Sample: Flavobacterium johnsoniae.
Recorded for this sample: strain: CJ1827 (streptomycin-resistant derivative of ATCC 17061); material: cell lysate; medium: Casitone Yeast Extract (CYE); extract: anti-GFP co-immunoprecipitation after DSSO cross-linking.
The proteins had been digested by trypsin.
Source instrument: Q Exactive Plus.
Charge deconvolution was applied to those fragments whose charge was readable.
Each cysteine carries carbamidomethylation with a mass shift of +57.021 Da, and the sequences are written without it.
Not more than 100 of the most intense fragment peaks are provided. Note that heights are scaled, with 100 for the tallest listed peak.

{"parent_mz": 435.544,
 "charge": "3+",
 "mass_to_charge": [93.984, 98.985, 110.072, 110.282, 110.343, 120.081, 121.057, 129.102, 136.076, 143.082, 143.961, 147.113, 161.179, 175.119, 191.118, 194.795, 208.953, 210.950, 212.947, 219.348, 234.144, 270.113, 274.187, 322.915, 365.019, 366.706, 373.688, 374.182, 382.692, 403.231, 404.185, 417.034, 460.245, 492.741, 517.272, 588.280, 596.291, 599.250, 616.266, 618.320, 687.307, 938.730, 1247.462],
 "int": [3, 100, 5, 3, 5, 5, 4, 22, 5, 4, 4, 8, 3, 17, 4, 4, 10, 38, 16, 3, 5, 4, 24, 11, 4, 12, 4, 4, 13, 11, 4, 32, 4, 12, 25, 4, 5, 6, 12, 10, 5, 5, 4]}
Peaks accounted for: 175.12 = y1, 274.19 = y2, 403.23 = y3, 517.27 = y4, 618.32 = y5, 616.27 = b5, 687.31 = b6
Possible peptides:
1. NTRDEATNEVR	99%
Modifications: none
Elemental formula: C50H85N19O22
Backbone bonds with an ion: 6 of 10
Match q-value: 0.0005
Species: Flavobacterium johnsoniae
Neutral mass: 1303.610 Da
Order taken from the database: N1-E5